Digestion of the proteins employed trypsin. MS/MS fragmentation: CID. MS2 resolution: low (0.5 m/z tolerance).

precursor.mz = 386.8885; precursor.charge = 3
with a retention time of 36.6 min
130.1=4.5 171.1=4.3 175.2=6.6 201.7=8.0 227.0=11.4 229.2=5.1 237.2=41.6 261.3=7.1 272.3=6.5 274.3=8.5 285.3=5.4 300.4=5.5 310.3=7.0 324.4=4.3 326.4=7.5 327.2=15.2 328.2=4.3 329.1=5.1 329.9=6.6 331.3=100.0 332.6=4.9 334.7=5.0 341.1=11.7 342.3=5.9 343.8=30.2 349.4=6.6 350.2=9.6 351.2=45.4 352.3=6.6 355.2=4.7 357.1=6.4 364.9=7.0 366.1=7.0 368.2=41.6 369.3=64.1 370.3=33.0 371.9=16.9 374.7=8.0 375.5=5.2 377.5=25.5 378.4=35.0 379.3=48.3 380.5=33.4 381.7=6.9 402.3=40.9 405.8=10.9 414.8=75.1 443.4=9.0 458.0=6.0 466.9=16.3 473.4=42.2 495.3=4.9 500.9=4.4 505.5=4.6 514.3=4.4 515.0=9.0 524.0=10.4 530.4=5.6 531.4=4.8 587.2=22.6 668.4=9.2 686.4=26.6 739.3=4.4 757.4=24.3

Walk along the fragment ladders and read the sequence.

Precursor record: m/z 386.8885 | charge 3+ | neutral mass 1157.644 Da.

The y ions, taken from the C-terminus, build up from water plus a proton (19.018):
y1 175.2: +156.2 = R
y2 274.3: +99.1 = V
y3 331.3: +57.0 = G
y4 402.3: +71.0 = A
y5 473.4: +71.1 = A
Subtracting the last y ion from MH+: 685.3 = a gap that this step does not resolve

With a proton (1.007) as the starting point, the b ladder from the N-terminus reads:
b2 227.0: +226.0 = a gap consistent with E + P, or L/I + L/I
b(n) 530.4: +303.4 = a gap consistent with F + R, or M(+15.99) + R
b(n) 587.2: +56.8 = G
b(n) 686.4: +99.2 = V
b(n) 757.4: +71.0 = A

That gives [226.0][303.4]GVAAGVR; these steps do not settle the rest.

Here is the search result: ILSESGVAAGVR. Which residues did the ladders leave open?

226.0 Da is IL, whose residues add up to 226.168.
303.4 Da is SES, whose residues add up to 303.107.
Its calculated mass is 1157.640 Da, and the precursor gives 1157.644.

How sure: almost certain
Peak annotations:
ion	m/z
y1	175.2
b2	227.0
y5++	237.2
y2	274.3
y3	331.3
b7++	343.8
b8++	379.3
y4	402.3
b9-H2O++	405.8
b9++	414.8
b4 or b10++	443.4
y10++	466.9
y5	473.4
b5	530.4
b6	587.2
b7-H2O	668.4
b7	686.4
b8	757.4